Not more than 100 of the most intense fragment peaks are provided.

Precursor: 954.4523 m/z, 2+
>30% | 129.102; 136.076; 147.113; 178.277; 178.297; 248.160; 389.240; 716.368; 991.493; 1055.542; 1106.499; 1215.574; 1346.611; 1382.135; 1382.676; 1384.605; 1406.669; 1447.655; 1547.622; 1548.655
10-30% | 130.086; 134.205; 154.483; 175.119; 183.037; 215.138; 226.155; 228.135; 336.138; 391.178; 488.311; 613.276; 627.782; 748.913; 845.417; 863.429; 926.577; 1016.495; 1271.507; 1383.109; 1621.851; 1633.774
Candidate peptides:
#1 ITERDFTQDYDYITK | 0.99
Monoisotopic mass: 1906.8949 Da
Matched intensity: 33%
Cleavages seen: 7 of 14
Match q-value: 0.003
Source protein: Synaptonemal complex protein 2 (Sycp2, Q9CUU3)
Location: 1100-1114
Organism: Mus musculus
Order taken from the database: I1-T2, E3-T7, Y10-D11, Y12-I13
Identified fragments:
129.102	y1-18
130.086	y1-17
136.076	imm Y
147.113	y1
215.138	b2
248.160	y2
845.417	b7-18
863.429	b7
991.493	b8
1106.499	b9
1384.605	b11

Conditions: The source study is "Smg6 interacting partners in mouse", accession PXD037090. The sample was prepared from Mus musculus. The sample: material: chromatoid body from testis; genotype: control (Smg6 floxed, Ngn3-Cre negative); extract: DDX4 immunoprecipitation (chromatoid body isolation). The peptides come from proteins digested with trypsin. Spectra were recorded on LTQ Orbitrap Elite using HCD fragmentation.